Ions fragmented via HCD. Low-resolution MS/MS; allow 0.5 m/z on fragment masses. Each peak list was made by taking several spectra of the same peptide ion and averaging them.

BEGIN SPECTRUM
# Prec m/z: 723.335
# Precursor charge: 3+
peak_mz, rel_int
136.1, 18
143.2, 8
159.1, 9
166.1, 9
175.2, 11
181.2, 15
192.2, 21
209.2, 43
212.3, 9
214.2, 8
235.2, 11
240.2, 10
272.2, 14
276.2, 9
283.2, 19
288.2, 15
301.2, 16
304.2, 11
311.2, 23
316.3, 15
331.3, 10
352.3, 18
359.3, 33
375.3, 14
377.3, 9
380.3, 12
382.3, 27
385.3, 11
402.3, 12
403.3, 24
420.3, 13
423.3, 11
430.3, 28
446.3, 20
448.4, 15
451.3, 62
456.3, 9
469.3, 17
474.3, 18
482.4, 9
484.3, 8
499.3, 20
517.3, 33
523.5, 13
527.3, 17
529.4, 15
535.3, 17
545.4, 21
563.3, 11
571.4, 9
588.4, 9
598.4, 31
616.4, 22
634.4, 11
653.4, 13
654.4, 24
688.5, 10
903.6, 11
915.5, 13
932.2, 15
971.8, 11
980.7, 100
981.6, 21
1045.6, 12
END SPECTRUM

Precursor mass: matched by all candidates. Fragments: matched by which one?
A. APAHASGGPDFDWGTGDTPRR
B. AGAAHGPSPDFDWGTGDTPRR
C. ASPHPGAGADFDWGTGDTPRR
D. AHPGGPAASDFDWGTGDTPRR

Answer D: AHPGGPAASDFDWGTGDTPRR. Count of matched b and y ions: 13 for A, 9 for B, 10 for C and 16 for D.

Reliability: 99%
Peak identities: Imm-W at 159.1; y1 at 175.2; a2 at 181.2; b2 at 209.2; b3-H2O at 288.2; y2 at 331.3; b5 at 420.3; b6-H2O at 499.3; b6 at 517.3; y9^2 at 523.5; y4 at 529.4; b7 at 588.4; y17^2 at 903.6; y18^2 at 932.2; y19^2 at 980.7; y9 at 1045.6